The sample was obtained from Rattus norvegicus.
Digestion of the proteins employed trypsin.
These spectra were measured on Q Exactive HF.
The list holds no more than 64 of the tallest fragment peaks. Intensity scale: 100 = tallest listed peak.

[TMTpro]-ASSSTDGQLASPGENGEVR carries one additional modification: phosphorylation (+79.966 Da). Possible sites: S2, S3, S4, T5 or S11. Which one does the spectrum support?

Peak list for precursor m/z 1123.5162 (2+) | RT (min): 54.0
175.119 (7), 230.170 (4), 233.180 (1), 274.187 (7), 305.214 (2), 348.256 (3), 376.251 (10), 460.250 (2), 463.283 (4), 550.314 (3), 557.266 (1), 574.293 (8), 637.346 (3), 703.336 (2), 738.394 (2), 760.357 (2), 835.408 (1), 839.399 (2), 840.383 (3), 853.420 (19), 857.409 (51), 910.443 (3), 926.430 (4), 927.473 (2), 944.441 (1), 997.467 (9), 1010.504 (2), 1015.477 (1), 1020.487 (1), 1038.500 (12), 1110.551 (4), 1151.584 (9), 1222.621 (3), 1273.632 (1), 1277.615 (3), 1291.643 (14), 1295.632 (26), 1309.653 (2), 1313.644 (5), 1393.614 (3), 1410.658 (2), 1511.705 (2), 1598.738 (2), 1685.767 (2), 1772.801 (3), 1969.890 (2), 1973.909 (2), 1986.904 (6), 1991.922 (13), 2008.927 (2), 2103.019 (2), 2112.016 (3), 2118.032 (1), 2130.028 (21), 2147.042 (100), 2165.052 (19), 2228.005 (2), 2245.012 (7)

The site that agrees with b6 at 853.420, b8 at 1038.500 and b9 at 1151.584 is S11 and not T5. What is seen for b6 at 853.420, b8 at 1038.500 and b9 at 1151.584 fits S11 and does not fit S4. Putting the modification on S11 matches b6 at 853.420, b8 at 1038.500 and b9 at 1151.584; putting it on S3 does not. The site is S11, and the peptide is written [TMTpro]-ASSSTDGQLAS[Phospho]PGENGEVR.

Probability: 0.99
Fragment matches:
175.12  y1
274.19  y2
305.21  whole tag
348.26  a1
376.25  b1
460.25  y4
463.28  b2
550.31  b3
557.27  y5-NH3
574.29  y5
637.35  b4
703.34  y6
738.39  b5
760.36  y7
835.41  b6-H2O
839.40  y8-H2O
840.38  y8-NH3
853.42  b6
857.41  y8
910.44  b7
926.43  y9-H3PO4
997.47  y10-H3PO4
1010.50  a8
1020.49  b8-H2O
1038.50  b8
1110.55  y11-H3PO4
1151.58  b9
1222.62  b10
1291.64  b11-H3PO4
1295.63  y13-H3PO4
1393.61  y13
1410.66  y14-H3PO4
1511.71  y15-H3PO4
1598.74  y16-H3PO4
1685.77  y17-H3PO4
1772.80  y18-H3PO4